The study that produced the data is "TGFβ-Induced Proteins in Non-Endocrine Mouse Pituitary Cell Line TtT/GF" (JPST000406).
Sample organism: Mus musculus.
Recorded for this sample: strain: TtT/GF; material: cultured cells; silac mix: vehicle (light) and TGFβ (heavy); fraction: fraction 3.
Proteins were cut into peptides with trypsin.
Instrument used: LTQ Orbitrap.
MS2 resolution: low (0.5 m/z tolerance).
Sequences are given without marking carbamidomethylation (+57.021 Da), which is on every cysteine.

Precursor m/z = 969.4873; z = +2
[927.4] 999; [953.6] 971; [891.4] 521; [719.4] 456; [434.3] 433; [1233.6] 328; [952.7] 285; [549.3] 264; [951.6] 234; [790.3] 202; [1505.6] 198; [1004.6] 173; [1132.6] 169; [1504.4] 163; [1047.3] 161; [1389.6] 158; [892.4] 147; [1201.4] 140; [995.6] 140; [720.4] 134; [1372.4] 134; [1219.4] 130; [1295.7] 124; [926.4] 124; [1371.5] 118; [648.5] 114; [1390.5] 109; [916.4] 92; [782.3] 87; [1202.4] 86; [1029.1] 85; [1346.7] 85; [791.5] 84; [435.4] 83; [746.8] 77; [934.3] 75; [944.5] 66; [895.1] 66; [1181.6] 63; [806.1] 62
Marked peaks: 434.3 -> y4; 549.3 -> y5 +D; 719.4 -> y7 +GL; 790.3 -> y8 +A; 891.4 -> y9 +T; 1004.6 -> y10 +I; 1132.6 -> y11 +Q; 1233.6 -> y12 +T; 1346.7 -> y13 +L; 806.1 -> b8; 934.3 -> b9 +Q; 1047.3 -> b10 +I; 1219.4 -> b12 +TA; 1389.6 -> b14 +GL; 1201.4 -> b12-H2O; 1371.5 -> b14-H2O; 435.4 -> y4+i; 720.4 -> y7+i; 791.5 -> y8+i; 892.4 -> y9+i; 1390.5 -> b14+i
Peptide matches: {"ACGDSTLTQITAGLDPVGR(+6)": "very high, 99%"}
Modifications: a heavy SILAC label on R19
Formula: C73[13C]6H134N24O30S
Error: -1.0 ppm
Cleavages seen: 9 of 18